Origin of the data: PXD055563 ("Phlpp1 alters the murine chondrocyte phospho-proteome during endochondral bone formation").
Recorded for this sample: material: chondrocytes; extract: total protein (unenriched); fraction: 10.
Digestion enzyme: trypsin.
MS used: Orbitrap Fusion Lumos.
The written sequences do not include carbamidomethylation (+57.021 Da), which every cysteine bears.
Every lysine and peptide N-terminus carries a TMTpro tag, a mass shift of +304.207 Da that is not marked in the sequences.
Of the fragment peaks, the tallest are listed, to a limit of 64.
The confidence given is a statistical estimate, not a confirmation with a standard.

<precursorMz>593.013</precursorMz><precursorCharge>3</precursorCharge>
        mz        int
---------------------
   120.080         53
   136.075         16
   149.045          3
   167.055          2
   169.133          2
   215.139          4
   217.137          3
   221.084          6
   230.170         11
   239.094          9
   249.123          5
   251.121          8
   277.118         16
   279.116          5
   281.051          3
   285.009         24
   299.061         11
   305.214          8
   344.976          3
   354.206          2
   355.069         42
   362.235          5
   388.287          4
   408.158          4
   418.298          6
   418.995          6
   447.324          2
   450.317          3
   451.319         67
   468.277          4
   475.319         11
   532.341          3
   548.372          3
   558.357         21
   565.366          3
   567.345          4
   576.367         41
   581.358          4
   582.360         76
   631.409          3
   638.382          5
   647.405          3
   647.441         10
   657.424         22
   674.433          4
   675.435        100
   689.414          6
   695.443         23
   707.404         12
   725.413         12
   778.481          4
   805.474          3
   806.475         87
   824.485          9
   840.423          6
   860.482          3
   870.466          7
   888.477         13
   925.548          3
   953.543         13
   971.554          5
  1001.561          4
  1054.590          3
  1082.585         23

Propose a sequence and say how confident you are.
GLTVMFEIMK
Confidence in the match: 99%

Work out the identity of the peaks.
451.319: y1 +K, 582.360: y2 +M, 695.443: y3 +I, 824.485: y4 +E, 971.554: y5 +F, 362.235: b1 +G, 475.319: b2 +L, 576.367: b3 +T, 675.435: b4 +V, 806.475: b5 +M, 953.543: b6 +F, 1082.585: b7 +E, 558.357: b3-H2O, 657.424: b4-H2O, 447.324: a2, 548.372: a3, 647.441: a4, 778.481: a5, 925.548: a6, 1054.590: a7, 215.139: internal-LT, 249.123: internal-FE-CO, 251.121: internal-MF-CO, 277.118: internal-FE, 279.116: internal-MF, 408.158: internal-MFE, 120.080: immonium F, 305.214: intact tag